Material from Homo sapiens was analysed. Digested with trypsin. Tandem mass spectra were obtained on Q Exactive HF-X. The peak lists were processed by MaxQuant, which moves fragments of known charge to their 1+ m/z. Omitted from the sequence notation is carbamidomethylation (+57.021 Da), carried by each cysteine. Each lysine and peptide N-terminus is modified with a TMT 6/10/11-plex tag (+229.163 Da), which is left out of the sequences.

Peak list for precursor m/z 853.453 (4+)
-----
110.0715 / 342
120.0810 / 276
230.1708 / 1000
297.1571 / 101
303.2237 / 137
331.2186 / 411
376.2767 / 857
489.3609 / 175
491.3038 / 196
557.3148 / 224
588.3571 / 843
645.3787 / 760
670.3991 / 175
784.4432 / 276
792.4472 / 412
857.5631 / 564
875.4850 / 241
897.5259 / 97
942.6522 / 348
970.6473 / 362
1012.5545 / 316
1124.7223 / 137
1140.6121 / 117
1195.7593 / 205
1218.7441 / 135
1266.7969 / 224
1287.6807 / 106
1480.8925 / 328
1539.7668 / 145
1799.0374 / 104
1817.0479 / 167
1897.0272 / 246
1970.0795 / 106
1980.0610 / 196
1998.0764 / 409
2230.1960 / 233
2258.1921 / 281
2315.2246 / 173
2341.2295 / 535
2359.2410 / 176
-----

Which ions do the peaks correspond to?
{"376.2767": "y1+", "491.3038": "y2+", "588.3571": "y3+", "645.3787": "y4+", "792.4472": "y5+", "331.2186": "b1+", "557.3148": "b3+", "670.3991": "b4+", "784.4432": "b5+", "897.5259": "b6+", "1012.5545": "b7+", "1140.6121": "b8+", "1287.6807": "b9+", "1539.7668": "b11+", "1897.0272": "b12+", "1998.0764": "b13+", "2258.1921": "b15+", "2359.2410": "b16+", "875.4850": "y6-CH4SO+", "1980.0610": "b13-H2O+", "2341.2295": "b16-H2O+", "303.2237": "a1+", "1970.0795": "a13+", "2230.1960": "a15+", "110.0715": "immonium H", "120.0810": "immonium F", "230.1708": "tag ion"}

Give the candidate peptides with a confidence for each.
TPELNLDQFHDKTPYTIM(ox)FGPDK (confidence 99%)

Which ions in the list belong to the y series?
y1, y2, y3, y4 and y5.

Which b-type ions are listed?
b1, b3, b4, b5, b6, b7, b8, b9, b11, b12, b13, b15 and b16.